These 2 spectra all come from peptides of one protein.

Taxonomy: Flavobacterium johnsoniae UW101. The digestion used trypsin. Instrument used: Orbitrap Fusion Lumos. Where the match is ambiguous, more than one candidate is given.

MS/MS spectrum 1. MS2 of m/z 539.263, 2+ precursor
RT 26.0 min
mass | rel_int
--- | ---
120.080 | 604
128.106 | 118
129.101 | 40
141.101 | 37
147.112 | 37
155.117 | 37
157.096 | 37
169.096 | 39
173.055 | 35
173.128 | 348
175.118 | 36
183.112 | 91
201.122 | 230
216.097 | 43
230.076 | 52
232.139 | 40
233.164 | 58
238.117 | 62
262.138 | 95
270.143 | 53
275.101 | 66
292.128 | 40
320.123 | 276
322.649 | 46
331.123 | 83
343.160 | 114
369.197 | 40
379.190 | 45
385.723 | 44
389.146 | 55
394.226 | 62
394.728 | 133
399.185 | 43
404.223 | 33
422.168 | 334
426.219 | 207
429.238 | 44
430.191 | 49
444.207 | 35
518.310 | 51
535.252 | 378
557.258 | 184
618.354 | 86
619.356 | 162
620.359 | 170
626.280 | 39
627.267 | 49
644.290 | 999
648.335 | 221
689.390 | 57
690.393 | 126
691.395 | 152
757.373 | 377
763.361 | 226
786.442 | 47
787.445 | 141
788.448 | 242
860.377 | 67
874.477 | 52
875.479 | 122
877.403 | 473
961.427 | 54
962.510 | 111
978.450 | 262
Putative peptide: VTNDILC[Carbamidomethyl]DK
Confidence in the match: 99%
Annotation:
877.403  y7
535.252  y4
173.128  a2
422.168  y3
978.450  y8
201.122  b2
763.361  y6
648.335  y5
343.160  int(NDI)
262.138  y2
183.112  b2-H2O
331.123  int(TND)
860.377  y7-NH3
389.146  int(LC[Carbamidomethyl]D)
961.427  y8-NH3
430.191  b4
129.101  y1-H2O
147.112  y1
444.207  int(TNDI)

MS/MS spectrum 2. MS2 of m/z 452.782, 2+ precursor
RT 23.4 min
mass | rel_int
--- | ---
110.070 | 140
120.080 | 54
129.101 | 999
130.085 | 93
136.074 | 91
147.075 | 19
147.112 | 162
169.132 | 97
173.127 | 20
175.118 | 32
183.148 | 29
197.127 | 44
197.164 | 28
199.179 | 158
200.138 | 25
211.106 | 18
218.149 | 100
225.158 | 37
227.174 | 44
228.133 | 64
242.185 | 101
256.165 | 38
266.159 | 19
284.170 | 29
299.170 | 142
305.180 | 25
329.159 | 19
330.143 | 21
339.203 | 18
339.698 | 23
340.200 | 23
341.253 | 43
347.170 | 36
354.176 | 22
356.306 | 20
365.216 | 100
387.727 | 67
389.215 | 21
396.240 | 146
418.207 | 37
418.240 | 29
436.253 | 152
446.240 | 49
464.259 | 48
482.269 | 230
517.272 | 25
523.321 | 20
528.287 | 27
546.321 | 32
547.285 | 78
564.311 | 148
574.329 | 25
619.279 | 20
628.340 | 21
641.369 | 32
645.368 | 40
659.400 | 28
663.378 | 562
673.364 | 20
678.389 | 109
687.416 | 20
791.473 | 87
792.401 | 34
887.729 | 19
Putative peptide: LKVQAFAK
Confidence in the match: 99%
Annotation:
129.101  y1-H2O
663.378  y6
147.112  y1
436.253  y4
564.311  y5
396.240  y7 2+
299.170  int(VQA)
242.185  b2
218.149  y2
365.216  y3
130.085  y1-NH3
791.473  y7
547.285  y5-NH3
387.727  y7-NH3 2+
120.080  imm F
446.240  int(VQAF)
341.253  b3
225.158  b2-NH3
418.207  int(QAFA)
347.170  int(QAF)
418.240  y4-H2O
200.138  y2-H2O
687.416  b6
523.321  b5-NH3

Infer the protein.
Transcriptional regulator, LacI family (Fjoh_1404, A5FK30).

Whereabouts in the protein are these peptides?
LKVQAFAK (37-44), VTNDILCDK (155-163).

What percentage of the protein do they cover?
The peptides include 17 of the 343 residues of the protein (5%).